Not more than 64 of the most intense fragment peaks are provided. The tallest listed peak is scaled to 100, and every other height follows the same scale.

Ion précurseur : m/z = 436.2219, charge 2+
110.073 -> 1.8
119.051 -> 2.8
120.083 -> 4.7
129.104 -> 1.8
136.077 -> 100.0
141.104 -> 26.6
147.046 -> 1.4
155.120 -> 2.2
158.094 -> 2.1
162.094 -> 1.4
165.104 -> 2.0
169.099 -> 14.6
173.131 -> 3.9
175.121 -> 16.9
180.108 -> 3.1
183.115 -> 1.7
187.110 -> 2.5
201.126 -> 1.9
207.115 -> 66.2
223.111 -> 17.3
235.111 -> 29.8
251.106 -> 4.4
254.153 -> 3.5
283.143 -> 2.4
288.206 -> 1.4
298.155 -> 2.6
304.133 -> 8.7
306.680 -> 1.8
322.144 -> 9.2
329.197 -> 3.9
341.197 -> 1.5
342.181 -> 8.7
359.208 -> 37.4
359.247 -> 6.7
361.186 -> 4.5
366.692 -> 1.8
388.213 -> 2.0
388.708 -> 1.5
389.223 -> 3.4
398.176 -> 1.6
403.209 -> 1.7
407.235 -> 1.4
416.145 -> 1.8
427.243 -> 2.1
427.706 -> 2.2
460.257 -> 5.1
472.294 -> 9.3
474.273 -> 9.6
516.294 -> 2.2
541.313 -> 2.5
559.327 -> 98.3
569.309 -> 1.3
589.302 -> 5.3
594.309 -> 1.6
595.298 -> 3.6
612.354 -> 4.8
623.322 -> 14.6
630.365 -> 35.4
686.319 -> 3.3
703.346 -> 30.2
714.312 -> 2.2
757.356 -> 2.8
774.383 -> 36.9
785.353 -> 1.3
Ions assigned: y_1 +R (175.121), y_2 +I (288.206), y_3 +A (359.247), y_4 +D (474.273), y_5 +D (589.302), y_6 +N (703.346), y_7 +A (774.383), b_2 +PA (169.099), b_3 +N (283.143), b_4 +D (398.176), y_1-NH3 (158.094), y_6-NH3 (686.319), y_7-NH3 (757.356), a_2 (141.104), precursor-NH3++ (427.706), internal-ANDD (416.145)
Proposed peptide: PANDDAIR
Estimated probability: 99%
Calculated mass: 870.4195 Da; Share of listed intensity explained: 24%; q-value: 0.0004

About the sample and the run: Sample conditions: material: bacterial cells; medium: meat simulation medium; time: exponential growth phase. The digest was prepared with trypsin. Fragmentation by HCD; spectra measured on Q Exactive HF-X.